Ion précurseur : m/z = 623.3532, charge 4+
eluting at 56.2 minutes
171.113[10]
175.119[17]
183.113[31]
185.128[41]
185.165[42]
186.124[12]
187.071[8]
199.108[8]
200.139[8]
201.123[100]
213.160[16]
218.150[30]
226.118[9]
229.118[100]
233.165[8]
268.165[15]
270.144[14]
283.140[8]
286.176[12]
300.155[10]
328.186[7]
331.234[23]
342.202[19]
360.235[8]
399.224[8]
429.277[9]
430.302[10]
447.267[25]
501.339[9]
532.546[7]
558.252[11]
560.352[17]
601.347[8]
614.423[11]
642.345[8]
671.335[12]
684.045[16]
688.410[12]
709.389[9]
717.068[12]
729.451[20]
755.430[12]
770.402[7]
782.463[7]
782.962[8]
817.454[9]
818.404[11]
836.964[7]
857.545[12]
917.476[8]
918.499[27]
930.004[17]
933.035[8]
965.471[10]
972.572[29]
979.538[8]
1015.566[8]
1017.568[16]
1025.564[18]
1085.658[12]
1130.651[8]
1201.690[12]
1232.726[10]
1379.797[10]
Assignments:
- y2, 218.150
- y3, 331.234
- y4, 430.302
- y5, 501.339
- y6, 614.423
- y7, 729.451
- y8, 857.545
- y8^2, 429.277
- y9, 972.572
- y10, 1085.658
- y11, 1232.726
- y12, 1379.797
- y14^2, 782.463
- y19^2, 1025.564
- y19^3, 684.045
- y20^3, 717.068
- b2, 229.118
- b3, 342.202
- y2-18, 200.139
- a2, 201.123
- internal AV, 171.113
- internal AL, 185.128
- internal LV-28, 185.165
- internal GK, 186.124
- internal GE, 187.071
- internal LV, 213.160
- internal DLA, 300.155
- internal DLV, 328.186
- internal LVGE, 399.224
- y14^2+i, 782.962
Assignment: IDLVGEDGKALFFIDKDLAVLAK
Chance of being right: 0.99
Close rivals: none in contention
Chemical formula: C116H188N26O34
Monoisotopic mass: 2489.3781 Da
Precursor mass error: +2.2 ppm
Share of listed intensity explained: 61%
Backbone bonds with an ion: 15 of 22
Species: Aliivibrio salmonicida
Observed mass: 2489.384 Da
Residues whose order the peaks leave open: I1-D2, G5-K9, A10-L11, A22-K23

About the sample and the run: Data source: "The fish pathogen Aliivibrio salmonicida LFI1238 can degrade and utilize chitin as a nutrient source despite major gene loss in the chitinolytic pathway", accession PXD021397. The sample originates from Aliivibrio salmonicida LFI1238. Recorded for this sample: strain: LFI1238; medium: minimal medium with 1% beta-chitin as sole carbon source; time: mid-exponential phase. Proteins were cut into peptides with trypsin. Fragmentation was carried out by HCD, with Q Exactive as the instrument.